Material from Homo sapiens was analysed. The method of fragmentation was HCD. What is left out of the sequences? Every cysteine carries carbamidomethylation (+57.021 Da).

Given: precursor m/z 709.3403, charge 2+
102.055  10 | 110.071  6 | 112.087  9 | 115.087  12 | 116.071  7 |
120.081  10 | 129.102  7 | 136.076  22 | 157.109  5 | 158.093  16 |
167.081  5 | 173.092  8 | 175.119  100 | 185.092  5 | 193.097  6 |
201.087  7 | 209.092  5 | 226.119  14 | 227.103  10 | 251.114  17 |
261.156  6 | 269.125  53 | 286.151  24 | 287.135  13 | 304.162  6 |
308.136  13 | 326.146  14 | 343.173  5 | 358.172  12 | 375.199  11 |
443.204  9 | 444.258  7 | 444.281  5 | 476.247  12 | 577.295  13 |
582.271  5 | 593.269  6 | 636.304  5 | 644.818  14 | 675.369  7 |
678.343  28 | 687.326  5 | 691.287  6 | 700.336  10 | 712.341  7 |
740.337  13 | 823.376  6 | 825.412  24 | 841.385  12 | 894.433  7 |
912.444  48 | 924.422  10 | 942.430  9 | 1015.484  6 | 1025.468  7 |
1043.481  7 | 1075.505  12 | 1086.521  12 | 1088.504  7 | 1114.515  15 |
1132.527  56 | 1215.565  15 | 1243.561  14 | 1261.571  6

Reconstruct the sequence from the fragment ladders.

Precursor at m/z 709.3403 and 2+, hence neutral mass 1416.666 Da.

With water plus a proton (19.018) as the starting point, the y ladder from the C-terminus reads:
y1 175.119: +156.101 = R
y2 304.162: +129.043 = E
y3 375.199: +71.037 = A
y4 476.247: +101.048 = T
y5 577.295: +101.048 = T
y6 678.343: +101.048 = T
y7 825.412: +147.069 = F
y8 912.444: +87.032 = S
y9 1075.505: +163.061 = Y
y10 1132.527: +57.022 = G
Remaining mass between the last y ion and MH+: 285.15 = a gap (could be E + R, or V + W, in either order)

For the b series, read from the N-terminus and start from a proton (1.007):
b2 286.151: +285.144 = a gap (could be E + R, or V + W, in either order)
b3 343.173: +57.022 = G
b5 593.269: +250.096 = a gap (could be S + Y, in either order)
b6 740.337: +147.068 = F
b7 841.385: +101.048 = T
b8 942.430: +101.045 = T
b9 1043.481: +101.051 = T
b10 1114.515: +71.034 = A
b11 1243.561: +129.046 = E
Delta mass, final b ion to full peptide (MH+ minus water): 156.10 = R

The steps fix [gap 285.144]GYSFTTTAER, where a mass stands for residues that they leave open.

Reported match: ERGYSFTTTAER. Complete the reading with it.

The gap of 285.144 is ER, calculated 285.144.
Calculated mass 1416.663 Da; observed 1416.666 Da.

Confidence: 0.99
Assignments: 102.055: a1 | 112.087: imm(R-NH3) | 120.081: imm(F) | 136.076: imm(Y) | 157.109: y1-H2O | 158.093: y1-NH3 | 173.092: TA internal | 175.119: y1 | 201.087: AE internal | 269.125: b2-NH3 | 286.151: b2 | 287.135: y2-NH3 | 304.162: y2 | 326.146: b3-NH3 | 343.173: b3 | 358.172: y3-NH3 | 375.199: y3 | 476.247: y4 | 577.295: y5 | 593.269: b5 | 636.304: y11-NH3(2+) | 644.818: y11(2+) | 678.343: y6 | 700.336: p-H2O(2+) | 712.341: a6 | 740.337: b6 | 823.376: b7-H2O | 825.412: y7 | 841.385: b7 | 894.433: y8-H2O | 912.444: y8 | 924.422: b8-H2O | 942.430: b8 | 1015.484: a9 | 1025.468: b9-H2O | 1043.481: b9 | 1075.505: y9 | 1086.521: a10 | 1114.515: b10 | 1132.527: y10 | 1215.565: a11 | 1243.561: b11